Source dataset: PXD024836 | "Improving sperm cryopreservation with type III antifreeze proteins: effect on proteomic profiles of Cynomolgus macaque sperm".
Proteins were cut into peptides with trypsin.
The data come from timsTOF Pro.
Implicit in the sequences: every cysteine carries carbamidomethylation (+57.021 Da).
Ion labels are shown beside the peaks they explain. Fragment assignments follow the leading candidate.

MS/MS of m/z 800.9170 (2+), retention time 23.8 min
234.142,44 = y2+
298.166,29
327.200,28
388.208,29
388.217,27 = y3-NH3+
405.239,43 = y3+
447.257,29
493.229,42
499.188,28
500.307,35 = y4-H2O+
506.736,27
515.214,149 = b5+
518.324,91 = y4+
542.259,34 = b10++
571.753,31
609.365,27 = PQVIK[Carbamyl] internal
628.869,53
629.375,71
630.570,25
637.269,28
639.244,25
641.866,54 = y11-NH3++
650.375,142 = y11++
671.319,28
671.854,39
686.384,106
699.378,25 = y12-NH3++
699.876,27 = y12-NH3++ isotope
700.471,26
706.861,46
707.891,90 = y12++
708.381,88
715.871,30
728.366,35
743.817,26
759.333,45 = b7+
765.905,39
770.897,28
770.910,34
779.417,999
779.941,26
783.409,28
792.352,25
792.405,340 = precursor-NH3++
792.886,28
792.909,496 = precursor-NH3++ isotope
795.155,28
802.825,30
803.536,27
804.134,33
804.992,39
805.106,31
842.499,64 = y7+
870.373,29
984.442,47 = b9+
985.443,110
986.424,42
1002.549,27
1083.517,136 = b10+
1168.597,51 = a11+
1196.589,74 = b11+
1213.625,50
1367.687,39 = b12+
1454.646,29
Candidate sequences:
1. ADDGRPFPQVIK[Carbamyl]SK, 90%
Modified residues: carbamylation on K12
Formula: C70H113N21O22
Monoisotopic mass: 1599.8369 Da
Precursor error: -10.9 ppm
Cleavages seen: 8 of 13
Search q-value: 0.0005